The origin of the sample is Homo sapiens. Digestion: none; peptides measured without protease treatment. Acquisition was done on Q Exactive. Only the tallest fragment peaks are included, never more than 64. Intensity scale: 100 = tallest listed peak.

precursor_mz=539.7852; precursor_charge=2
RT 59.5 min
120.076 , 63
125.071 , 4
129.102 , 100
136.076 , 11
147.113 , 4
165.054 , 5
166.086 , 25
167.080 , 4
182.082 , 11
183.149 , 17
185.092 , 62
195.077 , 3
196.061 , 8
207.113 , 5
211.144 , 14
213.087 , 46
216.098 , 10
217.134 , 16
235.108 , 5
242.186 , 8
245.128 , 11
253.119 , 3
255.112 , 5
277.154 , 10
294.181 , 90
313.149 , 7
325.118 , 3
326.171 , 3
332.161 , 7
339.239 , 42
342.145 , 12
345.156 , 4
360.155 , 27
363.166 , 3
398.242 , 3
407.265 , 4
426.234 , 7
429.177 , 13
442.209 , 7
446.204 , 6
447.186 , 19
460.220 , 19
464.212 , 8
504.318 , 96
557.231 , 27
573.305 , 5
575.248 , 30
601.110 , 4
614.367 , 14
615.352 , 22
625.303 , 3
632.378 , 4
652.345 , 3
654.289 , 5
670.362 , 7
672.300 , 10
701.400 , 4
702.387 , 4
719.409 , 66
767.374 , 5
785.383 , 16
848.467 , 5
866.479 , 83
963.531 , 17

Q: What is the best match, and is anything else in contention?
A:
1. DPFSQPIKF	99%

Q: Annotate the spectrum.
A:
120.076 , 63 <none>
125.071 , 4 <none>
129.102 , 100 <none>
136.076 , 11 <none>
147.113 , 4 <none>
165.054 , 5 <none>
166.086 , 25 <y1>
167.080 , 4 <none>
182.082 , 11 <none>
183.149 , 17 <internal PI-CO>
185.092 , 62 <a2>
195.077 , 3 <b2-H2O>
196.061 , 8 <none>
207.113 , 5 <internal FS-CO>
211.144 , 14 <internal PI>
213.087 , 46 <b2>
216.098 , 10 <internal SQ>
217.134 , 16 <internal PF-CO>
235.108 , 5 <internal FS>
242.186 , 8 <internal IK>
245.128 , 11 <internal PF>
253.119 , 3 <none>
255.112 , 5 <none>
277.154 , 10 <y2-NH3>
294.181 , 90 <y2>
313.149 , 7 <internal SQP>
325.118 , 3 <none>
326.171 , 3 <none>
332.161 , 7 <a3>
339.239 , 42 <internal PIK>
342.145 , 12 <b3-H2O>
345.156 , 4 <internal FSQ-H2O>
360.155 , 27 <b3>
363.166 , 3 <internal FSQ>
398.242 , 3 <none>
407.265 , 4 <y3>
426.234 , 7 <internal SQPI>
429.177 , 13 <b4-H2O>
442.209 , 7 <none>
446.204 , 6 <none>
447.186 , 19 <b4>
460.220 , 19 <internal PFSQ>
464.212 , 8 <none>
504.318 , 96 <y4>
557.231 , 27 <b5-H2O>
573.305 , 5 <none>
575.248 , 30 <b5>
601.110 , 4 <none>
614.367 , 14 <none>
615.352 , 22 <y5-NH3>
625.303 , 3 <none>
632.378 , 4 <y5>
652.345 , 3 <none>
654.289 , 5 <b6-H2O>
670.362 , 7 <none>
672.300 , 10 <b6>
701.400 , 4 <y6-H2O>
702.387 , 4 <y6-NH3>
719.409 , 66 <y6>
767.374 , 5 <b7-H2O>
785.383 , 16 <b7>
848.467 , 5 <y7-H2O>
866.479 , 83 <y7>
963.531 , 17 <y8>

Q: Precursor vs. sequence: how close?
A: Calculation gives m/z 539.7820, hence an error of +5.9 ppm.

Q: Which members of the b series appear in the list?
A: b2, b3, b4, b5, b6 and b7.

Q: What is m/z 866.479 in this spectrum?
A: The peak at m/z 866.479 belongs to y7, i.e. the last 7 residues (FSQPIKF), charge 1+.

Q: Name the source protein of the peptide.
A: Protein-associating with the carboxyl-terminal domain of ezrin (SCYL3, Q8IZE3), residues 493 to 501.